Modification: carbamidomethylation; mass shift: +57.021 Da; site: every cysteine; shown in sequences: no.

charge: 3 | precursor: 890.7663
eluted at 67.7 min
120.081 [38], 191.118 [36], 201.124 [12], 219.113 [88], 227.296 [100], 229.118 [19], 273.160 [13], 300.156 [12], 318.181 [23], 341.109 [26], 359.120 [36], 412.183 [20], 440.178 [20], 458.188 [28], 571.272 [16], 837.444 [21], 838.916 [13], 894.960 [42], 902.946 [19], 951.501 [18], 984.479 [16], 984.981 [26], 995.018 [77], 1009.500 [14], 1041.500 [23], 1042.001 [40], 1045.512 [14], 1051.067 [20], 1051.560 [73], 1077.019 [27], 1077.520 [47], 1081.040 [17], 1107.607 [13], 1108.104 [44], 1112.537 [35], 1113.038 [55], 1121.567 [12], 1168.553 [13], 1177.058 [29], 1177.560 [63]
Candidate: FAVEAANYQDTIGRLQDEIQNM[+15.9949]K (very likely)
PTMs: oxidation on M22; Molecular formula: C114H180N32O40S; Mass error: +0.6 ppm; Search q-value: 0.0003; Order not fixed by the main ion series: F1-A2, D10-K23
Marked peaks: 219.11: b_2; 1177.56: y_20^2 iso1; 1113.04: y_19^2 iso1; 1077.52: y_18^2 iso1; 1042.00: y_17^2 iso1; 120.08: imm(F); 191.12: a_2; 1112.54: y_19^2; 1177.06: y_20^2; 1077.02: y_18^2; 984.98: y_16^2 iso1; 1041.50: y_17^2; 318.18: b_3; 902.95: y_15^2; 984.48: y_16^2; 1009.50: y_17-CH4SO^2; 1168.55: y_20-NH3^2; 838.92: y_14^2; 300.16: int(AVE)

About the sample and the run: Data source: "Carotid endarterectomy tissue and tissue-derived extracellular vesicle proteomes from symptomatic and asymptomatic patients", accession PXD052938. Origin (species): Homo sapiens. The enzyme used for digestion was trypsin. Instrument: Orbitrap Exploris 480, HCD.